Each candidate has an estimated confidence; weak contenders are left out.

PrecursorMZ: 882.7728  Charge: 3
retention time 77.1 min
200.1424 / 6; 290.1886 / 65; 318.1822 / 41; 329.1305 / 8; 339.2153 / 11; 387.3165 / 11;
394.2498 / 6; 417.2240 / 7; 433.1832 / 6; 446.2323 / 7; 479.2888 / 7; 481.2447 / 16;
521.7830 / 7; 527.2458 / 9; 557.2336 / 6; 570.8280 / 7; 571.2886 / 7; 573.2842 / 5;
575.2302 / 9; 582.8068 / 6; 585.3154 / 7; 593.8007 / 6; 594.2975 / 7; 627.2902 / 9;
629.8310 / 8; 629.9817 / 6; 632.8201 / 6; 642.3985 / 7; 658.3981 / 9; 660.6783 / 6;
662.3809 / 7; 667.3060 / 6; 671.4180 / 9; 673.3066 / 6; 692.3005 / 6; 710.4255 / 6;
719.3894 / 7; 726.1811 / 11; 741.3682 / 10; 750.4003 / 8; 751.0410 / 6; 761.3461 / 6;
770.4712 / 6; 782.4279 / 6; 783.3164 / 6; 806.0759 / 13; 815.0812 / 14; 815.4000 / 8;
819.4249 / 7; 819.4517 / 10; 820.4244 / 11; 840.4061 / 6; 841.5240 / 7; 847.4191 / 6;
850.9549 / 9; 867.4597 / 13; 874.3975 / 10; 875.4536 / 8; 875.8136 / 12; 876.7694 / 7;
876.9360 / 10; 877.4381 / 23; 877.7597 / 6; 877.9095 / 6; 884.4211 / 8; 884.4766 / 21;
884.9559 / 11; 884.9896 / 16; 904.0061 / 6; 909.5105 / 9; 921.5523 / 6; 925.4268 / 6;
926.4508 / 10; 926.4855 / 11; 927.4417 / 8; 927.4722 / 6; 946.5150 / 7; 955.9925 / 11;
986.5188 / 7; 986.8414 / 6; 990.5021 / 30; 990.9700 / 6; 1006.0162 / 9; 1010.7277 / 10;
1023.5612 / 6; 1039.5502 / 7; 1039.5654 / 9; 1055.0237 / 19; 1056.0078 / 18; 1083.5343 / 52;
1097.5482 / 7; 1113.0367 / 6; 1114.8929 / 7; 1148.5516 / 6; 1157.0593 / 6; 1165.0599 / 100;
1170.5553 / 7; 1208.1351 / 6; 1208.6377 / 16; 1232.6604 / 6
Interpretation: [Carbamidomethyl]-FLYGEQVDGTAFVIFGVQDGDRR
Posterior probability: 35%
Marked peaks: a(2) = 290.19 | b(2) = 318.18 | b(3) = 481.24 | y(10)-NH3++ = 573.28 | b(5) = 667.31 | y(15)++ = 819.42 | precursor-H2O+++ = 876.77 | y(16)++ = 876.94 | y(18)++ = 990.50 | y(19)++ = 1055.02 | y(20)++ = 1083.53 | y(21)++ = 1165.06

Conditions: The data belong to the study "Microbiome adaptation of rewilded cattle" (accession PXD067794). The sample material stems from Bos taurus. Recorded for this sample: material: feces; setting: rewilded free-ranging herd, forest and coastal foraging; extract: microbial cell protein, in-gel tryptic digest. The peptides result from digestion with trypsin. The peptides were measured on timsTOF Pro.